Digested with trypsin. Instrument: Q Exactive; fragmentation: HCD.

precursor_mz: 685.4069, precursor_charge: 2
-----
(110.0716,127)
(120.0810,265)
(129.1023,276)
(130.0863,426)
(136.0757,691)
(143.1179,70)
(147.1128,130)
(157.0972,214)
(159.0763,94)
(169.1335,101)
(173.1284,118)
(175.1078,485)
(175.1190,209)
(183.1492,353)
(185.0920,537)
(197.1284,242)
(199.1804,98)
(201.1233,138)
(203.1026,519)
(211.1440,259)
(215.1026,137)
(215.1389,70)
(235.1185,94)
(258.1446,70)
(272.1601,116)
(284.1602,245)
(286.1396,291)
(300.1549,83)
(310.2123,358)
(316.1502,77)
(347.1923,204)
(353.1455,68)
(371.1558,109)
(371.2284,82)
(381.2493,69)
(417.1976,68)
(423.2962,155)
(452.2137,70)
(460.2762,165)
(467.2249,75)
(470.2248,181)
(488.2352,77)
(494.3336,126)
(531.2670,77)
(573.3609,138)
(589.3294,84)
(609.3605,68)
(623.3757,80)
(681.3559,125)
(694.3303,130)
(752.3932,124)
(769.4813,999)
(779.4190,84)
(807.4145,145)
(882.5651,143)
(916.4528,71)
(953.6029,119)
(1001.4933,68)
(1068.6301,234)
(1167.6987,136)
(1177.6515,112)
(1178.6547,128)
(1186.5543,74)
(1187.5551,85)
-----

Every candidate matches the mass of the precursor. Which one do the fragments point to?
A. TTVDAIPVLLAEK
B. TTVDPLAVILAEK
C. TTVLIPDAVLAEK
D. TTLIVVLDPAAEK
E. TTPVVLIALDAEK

Result: A, TTVDAIPVLLAEK. Matches (b and y ions) = 12 for A, 9 for B, 6 for C, 4 for D and 5 for E.

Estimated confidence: probable, 90%
Fragment matches:
147.1128	y1
347.1923	y3
460.2762	y4
573.3609	y5
769.4813	y7
882.5651	y8
953.6029	y9
1068.6301	y10
1167.6987	y11
203.1026	b2
417.1976	b4
488.2352	b5
129.1023	y1-18
130.0863	y1-17
258.1446	y2-18
185.0920	b2-18
284.1602	b3-18
470.2248	b5-18
175.1078	a2
169.1335	internal-PV-28
173.1284	internal-TV-28
183.1492	internal-IP-28
197.1284	internal-PV
201.1233	internal-TV
211.1440	internal-IP
215.1026	internal-VD
286.1396	internal-VDA
300.1549	internal-DAI
310.2123	internal-IPV
316.1502	internal-TVD
381.2493	internal-AIPV
423.2962	internal-IPVL
494.3336	internal-PVLLA
623.3757	internal-PVLLAE
Likely also present: RGYPGYLYTDLATIYER, 3+, precursor 684.35. Ions: y1 175.1190, y3 467.2249, b5 531.2670, y5 681.3559, b6 694.3303, y6 752.3932, b7 807.4145, b10 1186.5543